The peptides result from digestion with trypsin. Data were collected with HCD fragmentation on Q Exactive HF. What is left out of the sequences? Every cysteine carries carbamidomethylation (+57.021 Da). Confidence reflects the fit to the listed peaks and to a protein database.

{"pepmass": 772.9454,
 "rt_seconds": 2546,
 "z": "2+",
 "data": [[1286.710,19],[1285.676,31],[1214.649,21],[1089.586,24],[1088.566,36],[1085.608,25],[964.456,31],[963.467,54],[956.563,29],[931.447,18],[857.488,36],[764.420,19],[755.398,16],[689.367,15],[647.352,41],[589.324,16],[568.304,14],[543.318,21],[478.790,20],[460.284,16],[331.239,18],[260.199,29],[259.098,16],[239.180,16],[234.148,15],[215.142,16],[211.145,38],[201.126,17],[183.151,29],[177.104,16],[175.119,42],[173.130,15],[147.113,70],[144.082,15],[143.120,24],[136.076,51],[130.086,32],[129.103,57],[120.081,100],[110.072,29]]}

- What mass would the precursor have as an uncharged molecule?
  Taking the proton mass 1.00728 off the m/z and then multiplying by 2 gives 1543.876 Da.

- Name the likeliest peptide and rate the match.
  {"RVEYVPLVEEALK": "99%"}

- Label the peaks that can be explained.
  129.103 -> y1-H2O+, 130.086 -> y1-NH3+, 136.076 -> imm(Y), 147.113 -> y1+, 260.199 -> y2+, 331.239 -> y3+, 460.284 -> y4+, 478.790 -> b8++, 568.304 -> PLVEE internal, 589.324 -> y5+, 647.352 -> b5+, 764.420 -> p-NH3++, 857.488 -> b7+, 956.563 -> b8+, 1085.608 -> b9+, 1214.649 -> b10+, 1285.676 -> b11+